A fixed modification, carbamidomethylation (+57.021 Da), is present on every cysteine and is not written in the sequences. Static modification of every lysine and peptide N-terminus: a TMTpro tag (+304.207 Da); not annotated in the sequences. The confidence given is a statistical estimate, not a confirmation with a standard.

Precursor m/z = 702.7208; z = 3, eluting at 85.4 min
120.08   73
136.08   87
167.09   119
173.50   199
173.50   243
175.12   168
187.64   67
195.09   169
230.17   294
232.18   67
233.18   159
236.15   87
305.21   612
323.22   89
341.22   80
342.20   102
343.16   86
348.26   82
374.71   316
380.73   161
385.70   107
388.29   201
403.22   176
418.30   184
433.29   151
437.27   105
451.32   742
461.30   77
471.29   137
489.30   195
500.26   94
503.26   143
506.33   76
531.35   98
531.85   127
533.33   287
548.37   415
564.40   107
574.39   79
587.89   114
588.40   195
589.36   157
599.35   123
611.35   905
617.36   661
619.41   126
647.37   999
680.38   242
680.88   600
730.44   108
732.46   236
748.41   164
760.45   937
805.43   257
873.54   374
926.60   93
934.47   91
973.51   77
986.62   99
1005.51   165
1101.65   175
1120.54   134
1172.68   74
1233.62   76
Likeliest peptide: LDNILLDAEGHCK, probability 0.99
Mods: only the fixed ones; Theoretical neutral mass: 2105.1436 Da; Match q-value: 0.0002; Residues the ladder does not order: none
Assignments:
| m/z | ion |
|---|---|
| 647.37 | b3 |
| 760.45 | b4 |
| 611.35 | y2 |
| 451.32 | y1 |
| 305.21 | cleaved tag |
| 873.54 | b5 |
| 374.71 | y3 2+ |
| 533.33 | b2 |
| 805.43 | y4 |
| 732.46 | a4 |
| 418.30 | b1 |
| 403.22 | y4 2+ |
| 1101.65 | b7 |
| 195.09 | int. GH |
| 1005.51 | y6 |
| 748.41 | y3 |
| 503.26 | y6 2+ |
| 1120.54 | y7 |
| 167.09 | int. GH-CO |
| 342.20 | int. LLD |
| 986.62 | b6 |
| 934.47 | y5 |
| 343.16 | int. DNI |
| 341.22 | int. NIL |
| 1233.62 | y8 |
| 1172.68 | b8 |

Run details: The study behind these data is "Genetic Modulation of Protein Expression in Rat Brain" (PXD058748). Sample origin: Rattus norvegicus. The proteins underwent trypsin digestion. Acquired on Orbitrap Fusion with HCD.